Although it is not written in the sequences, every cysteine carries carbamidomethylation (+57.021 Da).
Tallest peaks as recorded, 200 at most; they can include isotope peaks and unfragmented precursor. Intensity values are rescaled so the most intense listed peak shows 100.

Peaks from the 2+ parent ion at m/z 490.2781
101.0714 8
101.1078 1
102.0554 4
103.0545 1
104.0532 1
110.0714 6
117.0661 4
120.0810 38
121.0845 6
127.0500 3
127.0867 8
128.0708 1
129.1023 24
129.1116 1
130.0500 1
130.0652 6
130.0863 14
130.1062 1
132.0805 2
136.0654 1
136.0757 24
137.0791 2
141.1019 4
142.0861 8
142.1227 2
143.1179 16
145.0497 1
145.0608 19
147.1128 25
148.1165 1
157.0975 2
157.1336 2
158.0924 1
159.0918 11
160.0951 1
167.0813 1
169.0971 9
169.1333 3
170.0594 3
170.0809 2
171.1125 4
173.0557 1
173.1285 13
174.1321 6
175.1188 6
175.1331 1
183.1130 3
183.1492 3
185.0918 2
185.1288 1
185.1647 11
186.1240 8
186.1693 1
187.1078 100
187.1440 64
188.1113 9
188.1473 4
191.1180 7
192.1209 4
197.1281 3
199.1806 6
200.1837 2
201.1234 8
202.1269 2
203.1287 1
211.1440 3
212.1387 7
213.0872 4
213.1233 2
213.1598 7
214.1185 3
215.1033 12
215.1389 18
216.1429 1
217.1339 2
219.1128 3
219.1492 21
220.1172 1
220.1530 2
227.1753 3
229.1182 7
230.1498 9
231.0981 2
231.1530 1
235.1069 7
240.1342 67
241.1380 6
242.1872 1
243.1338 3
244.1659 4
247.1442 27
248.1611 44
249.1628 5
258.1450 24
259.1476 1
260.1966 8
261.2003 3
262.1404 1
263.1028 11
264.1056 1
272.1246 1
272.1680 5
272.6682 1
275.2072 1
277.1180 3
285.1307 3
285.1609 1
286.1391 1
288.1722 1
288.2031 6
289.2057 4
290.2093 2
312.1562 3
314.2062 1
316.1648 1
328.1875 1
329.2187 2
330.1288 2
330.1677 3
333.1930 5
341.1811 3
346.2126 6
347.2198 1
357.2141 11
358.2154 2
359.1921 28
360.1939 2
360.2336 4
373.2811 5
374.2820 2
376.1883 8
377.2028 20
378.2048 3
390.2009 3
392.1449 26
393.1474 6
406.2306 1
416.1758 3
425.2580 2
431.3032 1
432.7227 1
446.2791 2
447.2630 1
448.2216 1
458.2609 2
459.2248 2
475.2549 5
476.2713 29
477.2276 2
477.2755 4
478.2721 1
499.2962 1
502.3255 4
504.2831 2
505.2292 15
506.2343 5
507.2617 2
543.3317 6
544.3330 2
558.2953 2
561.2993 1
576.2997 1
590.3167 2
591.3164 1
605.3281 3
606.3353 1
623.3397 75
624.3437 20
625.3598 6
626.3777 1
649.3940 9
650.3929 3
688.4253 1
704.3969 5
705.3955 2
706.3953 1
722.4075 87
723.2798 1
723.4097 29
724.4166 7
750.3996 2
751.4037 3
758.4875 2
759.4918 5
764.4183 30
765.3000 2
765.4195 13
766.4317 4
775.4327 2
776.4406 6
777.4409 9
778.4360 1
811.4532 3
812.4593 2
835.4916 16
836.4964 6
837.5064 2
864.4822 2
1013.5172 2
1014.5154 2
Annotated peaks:
y1 +K 147.1128
y2 +T 248.1611
y3 +E 377.2028
y4 +V 476.2713
y5 +F 623.3397
y6 +V 722.4075
y7 +I 835.4916
b1 +[Carbamyl]-T 145.0608
b2 +I 258.1450
b3 +V 357.2141
b4 +F 504.2831
y1-H2O 129.1023
y1-NH3 130.0863
y3-H2O 359.1921
y4-H2O 458.2609
y5-H2O 605.3281
y6-H2O 704.3969
b2-H2O 240.1342
a1 117.0661
a2 230.1498
a3 329.2187
internal-IV-CO 185.1647
internal-VE-CO 201.1234
internal-ET-H2O 213.0872
internal-IV 213.1598
internal-VF-CO 219.1492
internal-VE 229.1182
internal-ET 231.0981
internal-VF 247.1442
internal-VET-H2O 312.1562
internal-VET 330.1677
internal-VFV 346.2126
internal-FVE 376.1883
internal-VFVE 475.2549
Imm-K 101.1078
Imm-E 102.0554
Imm-F 120.0810
Imm-F isotope 121.0845
y1 isotope 148.1165
internal-IV-CO isotope 186.1693
internal-VE-CO isotope 202.1269
internal-VF-CO isotope 220.1530
a2 isotope 231.1530
b2-H2O isotope 241.1380
y2 isotope 249.1628
b2 isotope 259.1476
b3 isotope 358.2154
y3-H2O isotope 360.1939
y3 isotope 378.2048
y4 isotope 477.2755
y5-H2O isotope 606.3353
y5 isotope 624.3437
y6-H2O isotope 705.3955
y6-H2O 2nd isotope 706.3953
y6 isotope 723.4097
y6 2nd isotope 724.4166
y7 isotope 836.4964
y7 2nd isotope 837.5064
Candidate peptides:
1) [Carbamyl]-TIVFVETK (confidence 50%)
2) [Carbamyl]-TLVFVETK (confidence 50%)
Observed mass: 978.542 Da

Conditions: This one is from Homo sapiens. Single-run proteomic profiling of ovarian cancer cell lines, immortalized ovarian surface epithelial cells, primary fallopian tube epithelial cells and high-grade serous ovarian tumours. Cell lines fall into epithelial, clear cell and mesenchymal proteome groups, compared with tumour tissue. Digest: trypsin. Precursor fragmentation: HCD.